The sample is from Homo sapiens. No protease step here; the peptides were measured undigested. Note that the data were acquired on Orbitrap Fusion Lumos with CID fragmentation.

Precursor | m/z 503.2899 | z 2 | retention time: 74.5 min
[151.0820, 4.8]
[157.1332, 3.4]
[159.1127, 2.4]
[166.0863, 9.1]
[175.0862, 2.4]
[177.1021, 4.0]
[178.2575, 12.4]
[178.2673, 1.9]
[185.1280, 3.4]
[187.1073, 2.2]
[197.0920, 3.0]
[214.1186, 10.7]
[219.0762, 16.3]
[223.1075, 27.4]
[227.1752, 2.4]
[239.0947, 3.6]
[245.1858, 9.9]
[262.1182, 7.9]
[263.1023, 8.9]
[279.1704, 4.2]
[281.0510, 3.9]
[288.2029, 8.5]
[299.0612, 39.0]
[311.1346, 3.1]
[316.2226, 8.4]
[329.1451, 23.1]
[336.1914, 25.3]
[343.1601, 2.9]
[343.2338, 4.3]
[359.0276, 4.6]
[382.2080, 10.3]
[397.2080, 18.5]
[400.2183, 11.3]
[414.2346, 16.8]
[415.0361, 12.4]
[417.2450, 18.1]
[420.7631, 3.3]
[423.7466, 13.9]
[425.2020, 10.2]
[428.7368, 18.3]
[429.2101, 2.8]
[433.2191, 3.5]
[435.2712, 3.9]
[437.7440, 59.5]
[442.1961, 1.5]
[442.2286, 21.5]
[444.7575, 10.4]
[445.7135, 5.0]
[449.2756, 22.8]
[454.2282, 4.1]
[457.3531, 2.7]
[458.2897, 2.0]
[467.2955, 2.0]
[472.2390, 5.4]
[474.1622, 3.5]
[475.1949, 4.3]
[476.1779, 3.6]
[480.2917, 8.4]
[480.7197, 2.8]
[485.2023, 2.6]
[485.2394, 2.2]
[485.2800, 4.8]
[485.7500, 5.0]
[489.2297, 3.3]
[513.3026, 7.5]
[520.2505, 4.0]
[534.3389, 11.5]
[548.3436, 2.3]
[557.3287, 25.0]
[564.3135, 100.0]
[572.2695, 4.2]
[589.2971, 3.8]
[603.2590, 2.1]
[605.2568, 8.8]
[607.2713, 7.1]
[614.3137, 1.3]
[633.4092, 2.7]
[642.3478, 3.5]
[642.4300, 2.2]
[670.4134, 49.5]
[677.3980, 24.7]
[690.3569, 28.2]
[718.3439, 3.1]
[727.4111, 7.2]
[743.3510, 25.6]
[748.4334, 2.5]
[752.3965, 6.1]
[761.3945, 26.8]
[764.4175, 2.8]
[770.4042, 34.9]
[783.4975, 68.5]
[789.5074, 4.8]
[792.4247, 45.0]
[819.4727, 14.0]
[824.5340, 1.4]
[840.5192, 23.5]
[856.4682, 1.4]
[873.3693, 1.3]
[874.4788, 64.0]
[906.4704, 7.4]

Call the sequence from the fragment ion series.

The precursor, m/z 503.2899 with charge state 2+, has neutral mass 1004.565 Da.

y ladder from the C-terminus, baseline water + proton = 19.018:
y2 279.1704: +260.1526 = a gap (could be F + L/I, in either order)
y3 435.2712: +156.1008 = R
y4 534.3389: +99.0677 = V
y5 633.4092: +99.0703 = V
y6 748.4334: +115.0242 = D
y7 819.4727: +71.0393 = A
From the last y ion up to MH+: 186.10 = a gap (could be S + V, in either order)

From the N-terminus, the b series, with one proton (1.007) as its origin:
b2 187.1073: +186.1000 = a gap (could be S + V, in either order)
b ion 472.2390: +285.1317 = a gap (could be E + R, or V + W, in either order)
b ion 727.4111: +255.1721 = a gap (could be R + V, in either order)
b ion 874.4788: +147.0677 = F
Step from the last b ion to MH+ less water: 113.08 = L/I

Reading, N- to C-terminus: {186.1000}ADVVRFL (unresolved stretches are given as masses). Leu and Ile weigh the same, so both are written L.

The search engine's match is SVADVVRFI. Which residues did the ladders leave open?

The gap of 186.1000 is SV, calculated 186.100.
The peptide's calculated mass is 1004.565 Da.

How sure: 0.99
Fragment annotation:
y2: 279.1704
y3: 435.2712
y4: 534.3389
y5: 633.4092
y6: 748.4334
y7: 819.4727
b2: 187.1073
b5: 472.2390
b7: 727.4111
b8: 874.4788
b8²⁺: 437.7440
b5-H2O: 454.2282
b8-H2O: 856.4682
b8-H2O²⁺: 428.7368
a2: 159.1127
Probable co-eluting peptide: DTFRGIALI, 2+, precursor 503.29. Ions: y2 245.1858, y3 316.2226, b4 520.2505, y6 642.4300, b6 690.3569, b7 761.3945